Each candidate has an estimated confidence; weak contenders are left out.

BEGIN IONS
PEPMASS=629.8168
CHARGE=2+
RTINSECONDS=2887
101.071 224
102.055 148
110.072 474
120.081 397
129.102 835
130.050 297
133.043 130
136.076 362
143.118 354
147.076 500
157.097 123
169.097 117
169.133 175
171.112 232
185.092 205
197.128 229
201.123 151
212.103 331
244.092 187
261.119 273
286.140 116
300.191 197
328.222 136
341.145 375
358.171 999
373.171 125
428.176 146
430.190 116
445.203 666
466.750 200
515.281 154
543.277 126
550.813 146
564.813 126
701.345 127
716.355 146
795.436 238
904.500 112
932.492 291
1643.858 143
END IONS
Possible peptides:
- AVDSGITGISPNQ	almost certain
Modified residues: none
Formula: C52H87N15O21
Error: -0.8 ppm
Share of listed intensity explained: 57%
Bond coverage: 10 of 12
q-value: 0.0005
Neutral mass: 1257.619 Da
Stretches of unproven order: A1-V2, T7-G8
Explained peaks:
101.071  immonium Q
130.050  y1-NH3
143.118  a2
147.076  y1
157.097  int. SP-CO
171.112  b2
185.092  int. SP
201.123  int. IS
212.103  int. PN
244.092  y2-NH3
261.119  y2
286.140  b3
341.145  y3-NH3
358.171  y3
373.171  b4
428.176  y4-NH3
430.190  b5
445.203  y4
515.281  a6
543.277  b6
701.345  b8
716.355  y7

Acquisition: Taxonomy: Mus musculus. Protease digestion: not performed. Acquired on Q Exactive.